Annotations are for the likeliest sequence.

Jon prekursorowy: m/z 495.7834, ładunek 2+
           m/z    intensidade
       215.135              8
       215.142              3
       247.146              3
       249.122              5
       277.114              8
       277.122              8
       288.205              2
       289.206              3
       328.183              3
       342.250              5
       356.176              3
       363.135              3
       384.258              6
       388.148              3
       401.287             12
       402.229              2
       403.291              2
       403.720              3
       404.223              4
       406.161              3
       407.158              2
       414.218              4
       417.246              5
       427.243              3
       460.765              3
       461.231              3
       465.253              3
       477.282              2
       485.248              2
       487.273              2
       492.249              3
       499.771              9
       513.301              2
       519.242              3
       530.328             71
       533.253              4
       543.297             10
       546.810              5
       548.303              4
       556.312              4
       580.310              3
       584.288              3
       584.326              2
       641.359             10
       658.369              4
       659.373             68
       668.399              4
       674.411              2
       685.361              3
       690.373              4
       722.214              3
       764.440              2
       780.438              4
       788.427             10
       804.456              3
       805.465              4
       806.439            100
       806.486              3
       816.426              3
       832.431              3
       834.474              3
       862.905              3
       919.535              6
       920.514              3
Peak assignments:
ion	m/z
y2 +IR	288.21
y3 +I	401.29
y4 +E	530.33
y5 +E	659.37
y6 +F	806.44
y6++	403.72
y7 +L	919.54
b4	461.23
y3-NH3	384.26
y4-NH3	513.30
y5-H2O	641.36
y6-H2O	788.43
b6-H2O	685.36
precursor-NH3++	487.27
internal-FEE-H2O	388.15
internal-FEE	406.16
internal-LFEE	519.24
ID: ALFEEIIR
Estimated probability: 99%
Calculated mass: 989.5546 Da
Mass error: -2.4 ppm
Share of listed intensity explained: 63%
Cleavages seen: 6 of 7
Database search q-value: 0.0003
Neutral mass: 989.552 Da

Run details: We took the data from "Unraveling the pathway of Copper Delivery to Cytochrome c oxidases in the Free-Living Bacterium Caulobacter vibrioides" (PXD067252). The sample was obtained from Caulobacter vibrioides NA1000. Sample conditions: strain: NA1000; material: whole cells. The protein sample was treated with trypsin for digestion. Spectra from timsTOF Pro.